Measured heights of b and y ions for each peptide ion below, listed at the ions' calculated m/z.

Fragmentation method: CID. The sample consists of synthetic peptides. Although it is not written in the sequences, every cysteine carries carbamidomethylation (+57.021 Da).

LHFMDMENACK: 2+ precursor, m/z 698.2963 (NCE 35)
251.150 29 b2
307.143 2 y2
311.137 1 y5^2
322.647 1 b5^2
378.181 2 y3
388.167 1 b6^2
398.219 24 b3
434.170 1 y7^2
452.688 1 b7^2
492.223 6 y4
499.691 1 y8^2
509.710 1 b8^2
529.259 4 b4
545.228 1 b9^2
573.225 1 y9^2
621.266 5 y5
625.244 1 b10^2
641.754 43 y10^2
644.286 10 b5
752.307 14 y6
775.327 4 b6
867.333 16 y7
904.369 7 b7
998.374 33 y8
1018.412 2 b8
1089.449 5 b9
1145.442 100 y9
1249.480 5 b10

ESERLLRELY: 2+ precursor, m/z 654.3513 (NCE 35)
182.081 1 y1
217.082 1 b2
295.165 4 y2
308.158 1 b5^2
346.124 2 b3
347.200 1 y5^2
403.742 1 y6^2
424.208 2 y3
442.751 27 b7^2
481.793 61 y7^2
502.226 5 b4
507.272 46 b8^2
546.314 11 y8^2
563.814 100 b9^2
580.309 43 y4
589.830 91 y9^2
615.310 11 b5
693.393 27 y5
728.394 14 b6
806.477 17 y6
884.495 1 b7
962.578 1 y7
1013.537 2 b8
1091.621 5 y8
1126.621 9 b9
1178.653 1 y9

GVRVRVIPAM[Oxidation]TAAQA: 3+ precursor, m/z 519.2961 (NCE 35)
157.097 1 b2
157.103 1 b3^2
218.114 4 y2
289.151 2 y3
313.198 1 b3
334.222 1 b6^2
360.188 1 y4
390.764 7 b7^2
412.267 1 b4
461.235 2 y5
474.809 7 b9^2
548.326 5 b10^2
568.368 1 b5
572.811 1 y11^2
598.850 6 b11^2
622.345 1 y12^2
634.369 61 b12^2
667.436 1 b6
669.887 100 b13^2
679.308 1 y7
700.396 1 y13^2
733.917 83 b14^2
776.361 1 y8
780.520 1 b7
877.573 1 b8
889.445 1 y9
948.610 1 b9

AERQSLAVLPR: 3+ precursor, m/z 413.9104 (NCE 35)
136.589 1 y2^2
175.119 1 y1
193.132 2 y3^2
201.087 6 b2
242.666 20 y4^2
272.172 38 y2
278.184 37 y5^2
286.643 4 b5^2
334.726 48 y6^2
343.185 73 b6^2
357.188 5 b3
378.704 62 b7^2
385.256 78 y3
428.238 48 b8^2
442.272 1 y8^2
484.324 96 y4
485.247 38 b4
520.322 5 y9^2
533.306 1 b10^2
555.361 100 y5
572.279 6 b5
668.445 3 y6
685.363 29 b6
755.477 1 y7
756.400 21 b7
855.468 4 b8
968.552 1 b9

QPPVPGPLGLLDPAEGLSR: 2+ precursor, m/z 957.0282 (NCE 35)
323.171 1 b3
375.235 1 y3
422.240 1 b4
432.257 3 y4
479.254 1 y9^2
519.293 1 b5
561.299 1 y5
564.306 1 y11^2
576.314 1 b6
632.336 1 y6
669.375 2 y13^2
673.367 1 b7
697.886 1 y14^2
729.389 39 y7
746.412 100 y15^2
786.451 1 b8
843.472 1 b9
844.416 24 y8
844.473 24 y17^2
892.999 3 y18^2
957.500 1 y9
1069.641 1 b11
1070.584 2 y10
1127.605 7 y11
1184.667 4 b12
1240.690 1 y12
1281.720 1 b13
1337.742 3 y13
1352.757 1 b14
1394.764 1 y14
1481.800 1 b15
1491.817 19 y15
1538.821 1 b16
1590.885 1 y16
1651.905 1 b17
1687.938 4 y17
1738.937 1 b18

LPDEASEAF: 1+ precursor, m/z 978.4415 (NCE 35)
326.171 3 b3
366.166 1 y3
453.198 2 y4
455.214 13 b4
524.235 9 y5
526.251 33 b5
613.283 14 b6
653.278 12 y6
742.325 85 b7
768.305 6 y7
813.362 100 b8
865.357 16 y8